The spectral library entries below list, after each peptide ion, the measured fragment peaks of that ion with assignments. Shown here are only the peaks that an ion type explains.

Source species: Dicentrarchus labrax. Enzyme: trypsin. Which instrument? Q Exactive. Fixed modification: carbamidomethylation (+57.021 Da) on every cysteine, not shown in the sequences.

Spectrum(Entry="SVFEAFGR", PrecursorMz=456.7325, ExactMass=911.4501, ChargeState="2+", peaks={
    72.081: (24, "immonium V"),
    84.045: (2, "immonium E-H2O"),
    102.055: (3, "immonium E"),
    112.087: (3, "immonium R-NH3"),
    120.081: (77, "immonium F"),
    158.092: (4, "y1-NH3"),
    159.113: (100, "a2"),
    175.119: (8, "y1"),
    177.102: (3, "internal FG-CO"),
    187.108: (22, "b2"),
    191.118: (2, "internal AF-CO"),
    201.087: (1, "internal EA"),
    205.097: (3, "internal FG"),
    215.114: (4, "y2-NH3"),
    219.113: (1, "internal AF"),
    219.149: (8, "internal VF-CO"),
    232.140: (5, "y2"),
    247.144: (2, "internal VF"),
    249.123: (18, "internal FE-CO"),
    277.118: (14, "internal FE"),
    330.145: (1, "internal FEA-H2O"),
    334.175: (2, "b3"),
    348.155: (5, "internal FEA"),
    362.181: (5, "y3-NH3"),
    379.209: (7, "y3"),
    433.220: (3, "y4-NH3"),
    450.246: (40, "y4"),
    561.276: (4, "y5-H2O"),
    579.288: (19, "y5"),
    709.328: (2, "y6-NH3"),
    726.356: (25, "y6")
})
Assignment confidence: 99%

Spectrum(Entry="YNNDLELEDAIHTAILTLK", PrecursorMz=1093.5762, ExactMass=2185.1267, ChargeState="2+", peaks={
    187.144: (16, "internal LT-CO"),
    197.129: (12, "internal LT-H2O"),
    215.139: (26, "internal LT"),
    229.092: (19, "internal NN"),
    230.077: (33, "internal ND"),
    243.134: (19, "internal LE"),
    260.197: (36, "y2"),
    261.087: (22, "b2-NH3"),
    278.114: (60, "b2"),
    343.161: (32, "internal NDL"),
    344.121: (46, "internal NND"),
    358.161: (20, "internal DLE"),
    361.245: (45, "y3"),
    375.129: (14, "b3-NH3"),
    392.157: (34, "b3"),
    423.236: (18, "internal AIHT"),
    457.205: (18, "internal NNDL"),
    472.204: (18, "internal NDLE"),
    474.328: (64, "y4"),
    490.157: (46, "b4-NH3"),
    507.184: (81, "b4"),
    587.413: (36, "y5"),
    592.274: (36, "a5"),
    603.243: (18, "b5-NH3"),
    620.266: (23, "b5"),
    658.448: (24, "y6"),
    732.288: (17, "b6-NH3"),
    749.314: (19, "b6"),
    759.497: (46, "y7"),
    896.559: (100, "y8"),
    1009.642: (29, "y9"),
    1080.677: (40, "y10"),
    1195.703: (60, "y11"),
    1324.746: (79, "y12"),
    1437.834: (94, "y13"),
    1566.873: (59, "y14"),
    1679.957: (17, "y15"),
    1712.811: (21, "b15")
})
Assignment confidence: 99%

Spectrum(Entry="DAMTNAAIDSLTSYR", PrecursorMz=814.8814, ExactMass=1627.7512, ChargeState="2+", peaks={
    136.076: (9, "immonium Y"),
    158.092: (5, "y1-NH3"),
    159.076: (8, "a2"),
    173.129: (7, "internal SL-CO"),
    175.119: (19, "y1"),
    185.128: (6, "internal AI"),
    186.087: (8, "internal NA"),
    187.071: (26, "b2"),
    201.123: (7, "internal SL"),
    215.085: (7, "internal MT-H2O"),
    216.098: (12, "internal TN"),
    233.096: (5, "internal MT"),
    269.124: (6, "internal TNA-H2O"),
    287.135: (10, "internal TNA"),
    300.100: (4, "b3-H2O"),
    318.111: (13, "b3"),
    338.182: (8, "y2"),
    347.137: (4, "internal MTN"),
    358.171: (9, "internal TNAA"),
    401.148: (10, "b4-H2O"),
    408.186: (4, "y3-NH3"),
    418.176: (4, "internal AMTN"),
    419.160: (10, "b4"),
    425.213: (12, "y3"),
    516.176: (5, "b5-NH3"),
    526.263: (14, "y4"),
    533.201: (5, "b5"),
    587.212: (8, "b6-NH3"),
    604.239: (19, "b6"),
    639.348: (6, "y5"),
    658.252: (5, "b7-NH3"),
    675.275: (4, "b7"),
    726.377: (61, "y6"),
    841.404: (69, "y7"),
    936.480: (6, "y8-H2O"),
    954.489: (75, "y8"),
    1025.525: (100, "y9"),
    1078.553: (5, "y10-H2O"),
    1096.564: (42, "y10"),
    1193.581: (8, "y11-NH3"),
    1210.602: (32, "y11"),
    1294.631: (6, "y12-NH3"),
    1311.654: (22, "y12")
})
Assignment confidence: 99%